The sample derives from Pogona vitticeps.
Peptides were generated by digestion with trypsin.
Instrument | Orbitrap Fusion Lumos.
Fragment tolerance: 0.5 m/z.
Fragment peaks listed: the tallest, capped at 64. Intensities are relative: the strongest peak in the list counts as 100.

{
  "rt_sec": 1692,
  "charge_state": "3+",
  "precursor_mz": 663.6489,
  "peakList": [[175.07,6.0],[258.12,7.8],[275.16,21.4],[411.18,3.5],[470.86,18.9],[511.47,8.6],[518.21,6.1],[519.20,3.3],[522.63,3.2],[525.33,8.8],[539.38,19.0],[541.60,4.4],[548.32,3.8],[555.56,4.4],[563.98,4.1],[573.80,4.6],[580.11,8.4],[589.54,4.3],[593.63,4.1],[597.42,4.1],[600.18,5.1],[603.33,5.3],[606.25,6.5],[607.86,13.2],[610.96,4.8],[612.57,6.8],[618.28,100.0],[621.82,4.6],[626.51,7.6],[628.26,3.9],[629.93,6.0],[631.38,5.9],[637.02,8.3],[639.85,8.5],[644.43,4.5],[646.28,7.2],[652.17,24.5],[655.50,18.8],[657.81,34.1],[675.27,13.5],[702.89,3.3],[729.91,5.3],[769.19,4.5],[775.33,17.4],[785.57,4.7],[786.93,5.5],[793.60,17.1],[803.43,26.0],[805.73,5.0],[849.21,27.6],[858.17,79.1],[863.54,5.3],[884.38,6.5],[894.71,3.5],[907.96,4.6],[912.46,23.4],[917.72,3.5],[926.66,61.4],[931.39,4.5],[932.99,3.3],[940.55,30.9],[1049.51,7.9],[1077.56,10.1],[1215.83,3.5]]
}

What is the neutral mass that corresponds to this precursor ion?
Take the m/z, subtract 1.00728, multiply what remains by 3, and you get 1987.925 Da.

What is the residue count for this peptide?
It contains 15 residues.

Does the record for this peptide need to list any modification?
No.

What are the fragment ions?
618.28: y14³⁺
858.17: y13²⁺
926.66: y14²⁺
940.55: y7
803.43: y6
912.46: b7
275.16: b2
539.38: y8²⁺
470.86: y7²⁺
655.50: y10-H2O²⁺
775.33: b6
793.60: y12²⁺
675.27: y5
607.86: y9²⁺
1077.56: y8
525.33: b8²⁺
1049.51: b8
175.07: y1
786.93: b12²⁺
907.96: b14²⁺

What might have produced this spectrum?
HHEEEIHHHKEEIER (very strong)